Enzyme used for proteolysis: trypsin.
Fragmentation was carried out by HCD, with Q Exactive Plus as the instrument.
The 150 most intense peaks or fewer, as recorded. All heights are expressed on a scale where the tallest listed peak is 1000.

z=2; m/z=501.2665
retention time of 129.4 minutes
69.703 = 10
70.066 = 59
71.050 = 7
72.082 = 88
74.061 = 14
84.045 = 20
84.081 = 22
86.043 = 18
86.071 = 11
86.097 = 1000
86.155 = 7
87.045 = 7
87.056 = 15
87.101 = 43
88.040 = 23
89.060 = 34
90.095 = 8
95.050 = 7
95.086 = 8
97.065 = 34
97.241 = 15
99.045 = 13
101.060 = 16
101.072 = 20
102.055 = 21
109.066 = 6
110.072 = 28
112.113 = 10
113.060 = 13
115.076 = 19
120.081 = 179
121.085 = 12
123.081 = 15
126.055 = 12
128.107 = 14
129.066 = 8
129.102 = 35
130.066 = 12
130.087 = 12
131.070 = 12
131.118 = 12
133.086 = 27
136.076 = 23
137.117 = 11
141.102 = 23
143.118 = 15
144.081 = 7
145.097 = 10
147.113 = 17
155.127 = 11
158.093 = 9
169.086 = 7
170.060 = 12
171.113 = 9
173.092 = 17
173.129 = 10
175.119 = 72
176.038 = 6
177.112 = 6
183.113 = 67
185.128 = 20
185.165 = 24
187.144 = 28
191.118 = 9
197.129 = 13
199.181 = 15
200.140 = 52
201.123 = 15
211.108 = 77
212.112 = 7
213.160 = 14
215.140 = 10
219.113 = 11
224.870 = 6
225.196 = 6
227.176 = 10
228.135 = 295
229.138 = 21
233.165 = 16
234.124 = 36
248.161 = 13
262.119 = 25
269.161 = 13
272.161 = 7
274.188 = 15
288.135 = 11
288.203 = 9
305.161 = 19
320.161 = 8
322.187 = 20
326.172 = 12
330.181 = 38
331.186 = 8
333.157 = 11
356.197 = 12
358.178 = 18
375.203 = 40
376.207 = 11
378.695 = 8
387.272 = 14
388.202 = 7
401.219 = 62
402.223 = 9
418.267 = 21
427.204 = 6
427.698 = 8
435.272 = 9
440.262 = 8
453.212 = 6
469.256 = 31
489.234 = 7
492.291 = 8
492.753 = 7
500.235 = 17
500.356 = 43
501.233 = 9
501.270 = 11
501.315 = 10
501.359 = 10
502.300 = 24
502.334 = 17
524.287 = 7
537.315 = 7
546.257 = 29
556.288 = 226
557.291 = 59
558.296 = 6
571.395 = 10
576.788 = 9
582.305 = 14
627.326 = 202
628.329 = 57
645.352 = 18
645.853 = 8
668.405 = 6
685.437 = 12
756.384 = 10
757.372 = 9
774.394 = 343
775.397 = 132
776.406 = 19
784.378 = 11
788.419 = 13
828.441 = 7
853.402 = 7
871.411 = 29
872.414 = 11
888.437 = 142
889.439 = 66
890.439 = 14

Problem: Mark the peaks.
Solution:
175.119	y1
322.187	y2
469.256	y3
556.288	y4
627.326	y5
774.394	y6
888.437	y7
228.135	b2
375.203	b3
158.093	y1-NH3
305.161	y2-NH3
756.384	y6-H2O
757.372	y6-NH3
378.695	y6-H2O 2+
871.411	y7-NH3
211.108	b2-NH3
358.178	b3-NH3
200.140	a2
492.753	parent-NH3 2+
191.118	internal FA-CO
219.113	internal FA
234.124	internal NF-CO
262.119	internal NF
333.157	internal NFA
453.212	internal FASF
86.097	imm. L/I
87.056	imm. N
120.081	imm. F
121.085	imm. F M+1
212.112	b2-NH3 M+1
229.138	b2 M+1
376.207	b3 M+1
557.291	y4 M+1
558.296	y4 M+2
628.329	y5 M+1
775.397	y6 M+1
776.406	y6 M+2
872.414	y7-NH3 M+1
889.439	y7 M+1
890.439	y7 M+2

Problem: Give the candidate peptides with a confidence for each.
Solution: INFASFFR (confidence 99%)

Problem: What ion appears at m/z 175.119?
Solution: Assignment for m/z 175.119: y1, i.e. the last residue (R), charge 1+.

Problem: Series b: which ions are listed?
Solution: b2 and b3.

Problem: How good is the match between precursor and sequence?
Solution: The calculated m/z equals 501.2638; accordingly, the error equals +5.4 ppm.